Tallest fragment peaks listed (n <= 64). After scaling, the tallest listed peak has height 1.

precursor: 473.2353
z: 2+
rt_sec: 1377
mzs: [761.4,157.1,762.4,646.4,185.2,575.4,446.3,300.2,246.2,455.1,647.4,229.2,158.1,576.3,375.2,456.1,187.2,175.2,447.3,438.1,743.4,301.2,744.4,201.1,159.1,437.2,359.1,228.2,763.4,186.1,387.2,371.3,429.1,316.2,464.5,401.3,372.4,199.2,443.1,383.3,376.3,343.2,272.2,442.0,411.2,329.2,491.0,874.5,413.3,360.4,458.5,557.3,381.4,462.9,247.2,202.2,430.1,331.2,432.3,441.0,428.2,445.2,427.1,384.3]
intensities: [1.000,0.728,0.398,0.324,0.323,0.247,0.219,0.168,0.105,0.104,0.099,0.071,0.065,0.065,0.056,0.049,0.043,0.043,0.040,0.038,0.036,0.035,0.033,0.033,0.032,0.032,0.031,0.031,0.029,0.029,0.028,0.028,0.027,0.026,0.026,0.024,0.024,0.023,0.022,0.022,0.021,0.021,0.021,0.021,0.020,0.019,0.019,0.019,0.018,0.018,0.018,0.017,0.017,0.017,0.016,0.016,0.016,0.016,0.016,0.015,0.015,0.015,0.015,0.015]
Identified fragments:
175.2	y1 +R
246.2	y2 +A
375.2	y3 +E
446.3	y4 +A
575.4	y5 +E
646.4	y6 +A
761.4	y7 +D
185.2	b2 +AL
300.2	b3 +D
371.3	b4 +A
228.2	y2-H2O
229.2	y2-NH3
272.2	a3
343.2	a4
157.1	a2 or y1-H2O
447.3	y4 iso1
576.3	y5 iso1
647.4	y6 iso1
762.4	y7 iso1
Rank 1: ALDAEAEAR
Confidence in the match: 0.99
PTMs: none
Molecular formula: C38H64N12O16
Calculated monoisotopic mass: 944.4563 Da
Explained intensity: 77%
Cleavages seen: 7 of 8
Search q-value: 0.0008
Measured neutral mass: 944.456 Da
Residues whose order the peaks leave open: A1-L2

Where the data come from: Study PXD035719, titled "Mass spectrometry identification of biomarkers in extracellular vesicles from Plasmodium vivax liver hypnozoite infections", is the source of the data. The sample: material: plasma extracellular vesicles. The digesting enzyme was trypsin. Note that the data were acquired on Orbitrap Fusion Lumos with HCD fragmentation. Fragment m/z values are accurate only to about 0.5.